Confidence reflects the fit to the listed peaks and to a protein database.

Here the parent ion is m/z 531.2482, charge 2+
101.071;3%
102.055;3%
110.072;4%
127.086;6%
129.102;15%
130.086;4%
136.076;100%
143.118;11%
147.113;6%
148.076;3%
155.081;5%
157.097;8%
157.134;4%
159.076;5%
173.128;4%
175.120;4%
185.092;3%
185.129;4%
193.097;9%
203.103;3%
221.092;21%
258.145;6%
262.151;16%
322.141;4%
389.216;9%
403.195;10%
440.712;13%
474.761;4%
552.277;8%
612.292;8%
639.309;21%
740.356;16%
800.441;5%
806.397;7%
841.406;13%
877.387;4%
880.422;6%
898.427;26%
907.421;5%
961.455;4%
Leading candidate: YGTTSYNQK
Estimated probability: 99%
Chemical formula: C46H68N12O17
Calculated mass: 1060.4825 Da
Share of listed intensity explained: 71%
Backbone bonds with an ion: 7 of 8
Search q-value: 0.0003
Neutral mass: 1060.482 Da
Cleavage: one end was not made by the enzyme
Order taken from the database: N7-Q8
Labelled peaks: 147.113: y1 | 389.216: y3 | 552.277: y4 | 639.309: y5 | 740.356: y6 | 841.406: y7 | 898.427: y8 | 221.092: b2 | 322.141: b3 | 129.102: y1-H2O | 130.086: y1-NH3 | 258.145: y2-NH3 | 880.422: y8-H2O | 440.712: y8-H2O 2+ | 193.097: a2 | 159.076: internal GT | 185.092: internal TT-H2O | 203.103: internal TT | 101.071: imm Q | 136.076: imm Y

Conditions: Taxonomy: Mus musculus. Conditions of this sample: material: brain. Protein digestion was performed with trypsin. Which instrument? Q Exactive.